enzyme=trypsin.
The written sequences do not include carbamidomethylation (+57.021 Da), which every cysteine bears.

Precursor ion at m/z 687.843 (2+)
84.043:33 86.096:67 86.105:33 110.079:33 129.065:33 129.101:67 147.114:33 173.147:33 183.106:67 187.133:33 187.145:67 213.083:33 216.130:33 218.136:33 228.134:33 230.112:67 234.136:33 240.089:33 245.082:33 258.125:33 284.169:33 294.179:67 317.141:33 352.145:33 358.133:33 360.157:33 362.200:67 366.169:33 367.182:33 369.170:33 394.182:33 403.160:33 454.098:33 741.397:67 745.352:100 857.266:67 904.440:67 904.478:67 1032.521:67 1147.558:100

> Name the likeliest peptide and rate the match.
* INDGAYFATQFK (very high, 99%)

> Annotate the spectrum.
86.10: imm. L/I; 129.10: y1-18; 147.11: y1; 228.13: b2; 294.18: y2; 362.20: y6-18(2+); 741.40: y6; 904.44: y7; 1032.52: y9; 1147.56: y10

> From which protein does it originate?
Acetone carboxylase subunit alpha (DB721_02830, A0A7Z6SS28, Helicobacter pylori), residues 357 to 368; it is shared, with other genes numbering 1.